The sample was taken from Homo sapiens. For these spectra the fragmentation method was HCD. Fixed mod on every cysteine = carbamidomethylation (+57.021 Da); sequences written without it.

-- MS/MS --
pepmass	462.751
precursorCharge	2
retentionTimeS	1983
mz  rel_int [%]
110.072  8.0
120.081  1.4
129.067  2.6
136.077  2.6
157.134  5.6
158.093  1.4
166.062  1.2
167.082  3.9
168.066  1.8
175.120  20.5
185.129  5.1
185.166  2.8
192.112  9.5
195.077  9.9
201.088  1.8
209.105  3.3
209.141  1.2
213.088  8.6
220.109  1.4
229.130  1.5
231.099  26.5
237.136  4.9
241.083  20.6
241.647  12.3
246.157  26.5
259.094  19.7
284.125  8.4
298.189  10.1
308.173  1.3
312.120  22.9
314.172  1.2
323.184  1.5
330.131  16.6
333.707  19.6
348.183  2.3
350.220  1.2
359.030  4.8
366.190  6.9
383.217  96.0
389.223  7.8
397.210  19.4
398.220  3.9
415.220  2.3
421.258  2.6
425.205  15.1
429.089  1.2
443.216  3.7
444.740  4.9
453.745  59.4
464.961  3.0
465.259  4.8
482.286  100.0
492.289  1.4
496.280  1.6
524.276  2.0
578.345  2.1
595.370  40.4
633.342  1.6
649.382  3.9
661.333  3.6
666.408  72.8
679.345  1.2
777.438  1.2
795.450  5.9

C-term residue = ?
Arginine (R)

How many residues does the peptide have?
Residue count: 8.

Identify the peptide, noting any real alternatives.
- EEALVHAR (prob. 99%)

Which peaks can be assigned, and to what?
110.072 imm H, 157.134 AL-CO internal, 158.093 y(1)-NH3, 175.120 y(1), 185.129 AL internal, 201.088 EA internal, 209.105 HA internal, 209.141 VH-CO internal, 229.130 y(2)-NH3, 231.099 a(2), 237.136 VH internal, 241.083 b(2)-H2O, 241.647 y(4)^2, 246.157 y(2), 259.094 b(2), 298.189 y(5)^2, 308.173 VHA internal, 312.120 b(3)-H2O, 314.172 EAL internal, 330.131 b(3), 333.707 y(6)^2, 350.220 LVH internal, 366.190 y(3)-NH3, 383.217 y(3), 389.223 y(7)-H2O^2, 415.220 a(4), 421.258 ALVH internal, 425.205 b(4)-H2O, 443.216 b(4), 453.745 prec-H2O^2, 465.259 y(4)-NH3, 482.286 y(4), 524.276 b(5)-H2O, 578.345 y(5)-NH3, 595.370 y(5), 649.382 y(6)-NH3, 661.333 b(6)-H2O, 666.408 y(6), 679.345 b(6), 777.438 y(7)-H2O, 795.450 y(7)

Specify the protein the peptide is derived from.
Cingulin-like protein 1 (CGNL1, Q0VF96), residues 877 to 884.

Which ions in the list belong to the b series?
b2, b3, b4 and b6.

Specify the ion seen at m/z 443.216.
The ion observed at m/z 443.216 is b(4). It represents the first 4 residues (EEAL), charge 1+.

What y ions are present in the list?
y1, y2, y3, y4, y5, y6 and y7.